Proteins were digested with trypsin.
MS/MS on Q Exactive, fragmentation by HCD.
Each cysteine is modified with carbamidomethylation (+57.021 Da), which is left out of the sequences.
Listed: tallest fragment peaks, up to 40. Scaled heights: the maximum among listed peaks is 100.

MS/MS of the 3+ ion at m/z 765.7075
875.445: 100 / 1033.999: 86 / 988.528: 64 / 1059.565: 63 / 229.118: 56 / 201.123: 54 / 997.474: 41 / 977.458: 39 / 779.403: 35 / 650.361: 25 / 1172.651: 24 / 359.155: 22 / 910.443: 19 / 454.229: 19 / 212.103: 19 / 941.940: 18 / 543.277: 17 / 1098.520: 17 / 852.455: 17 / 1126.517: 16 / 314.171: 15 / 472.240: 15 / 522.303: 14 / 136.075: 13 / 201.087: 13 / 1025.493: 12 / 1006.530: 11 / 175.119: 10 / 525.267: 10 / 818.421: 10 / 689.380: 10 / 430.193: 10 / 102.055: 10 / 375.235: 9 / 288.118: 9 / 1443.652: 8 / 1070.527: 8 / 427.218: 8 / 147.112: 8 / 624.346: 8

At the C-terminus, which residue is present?
Arginine, i.e. R.

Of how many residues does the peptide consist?
20 amino acid residues.

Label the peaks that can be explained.
175.119 y1, 375.235 y3, 522.303 y4, 650.361 y5, 779.403 y6, 910.443 y7, 997.474 y8, 1126.517 y9, 1443.652 y12, 941.940 y16 2+, 977.458 y17 2+, 1033.999 y18 2+, 1098.520 y19 2+, 229.118 b2, 852.455 b8, 1006.530 b10, 1025.493 y18-NH3 2+, 988.528 b10-H2O, 201.123 a2, 314.171 int ELA, 102.055 E immonium, 136.075 Y immonium

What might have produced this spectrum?
VELAGRPEPGYESMEQFTVR
Match probability: 0.99
Another precursor seems to contribute: ASAELALGENSEVLK, charge 2, m/z 765.90; its peaks: 147.112 y1, 359.155 b4, 472.240 b5, 543.277 b6, 689.380 y6, 818.421 y7, 875.445 y8, 1059.565 y10, 1172.651 y11